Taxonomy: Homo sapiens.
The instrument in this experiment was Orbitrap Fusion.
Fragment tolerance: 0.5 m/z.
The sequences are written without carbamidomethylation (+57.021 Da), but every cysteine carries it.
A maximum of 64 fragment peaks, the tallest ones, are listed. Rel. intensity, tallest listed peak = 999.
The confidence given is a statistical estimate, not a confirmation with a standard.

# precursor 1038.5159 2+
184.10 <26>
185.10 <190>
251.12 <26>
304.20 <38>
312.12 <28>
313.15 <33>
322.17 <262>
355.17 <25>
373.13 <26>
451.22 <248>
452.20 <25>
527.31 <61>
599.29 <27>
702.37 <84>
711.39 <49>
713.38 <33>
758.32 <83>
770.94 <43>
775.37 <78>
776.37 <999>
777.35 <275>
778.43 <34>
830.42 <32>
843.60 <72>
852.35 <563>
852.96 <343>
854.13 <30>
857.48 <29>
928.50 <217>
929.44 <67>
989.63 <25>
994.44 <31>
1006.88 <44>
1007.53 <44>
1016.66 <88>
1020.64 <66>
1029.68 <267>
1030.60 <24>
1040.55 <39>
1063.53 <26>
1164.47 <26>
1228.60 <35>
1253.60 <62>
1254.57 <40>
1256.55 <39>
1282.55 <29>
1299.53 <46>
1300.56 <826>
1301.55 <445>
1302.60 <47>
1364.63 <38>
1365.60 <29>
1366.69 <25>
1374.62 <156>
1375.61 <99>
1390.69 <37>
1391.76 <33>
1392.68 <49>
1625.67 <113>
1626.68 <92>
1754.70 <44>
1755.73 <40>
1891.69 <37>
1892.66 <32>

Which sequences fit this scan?
GSLDYR(+10)PLTTADPIDEHR(+10)
Confidence: 0.99

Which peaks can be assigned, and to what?
y6	776.37
b12	1300.56
y14 2+	852.35
b12 iso1	1301.55
y6 iso1	777.35
prec-H2O 2+	1029.68
y2	322.17
y3	451.22
y1	185.10
y12	1374.62
b15	1625.67
y12 iso1	1375.61
b15 iso1	1626.68
b6	702.37
y6-H2O	758.32
b16	1754.70
y13 2+	770.94
b16 iso1	1755.73
y2-H2O	304.20
b12-H2O	1282.55
y9	1063.53
y10	1164.47
b4	373.13
b4-H2O	355.17
y3 iso1	452.20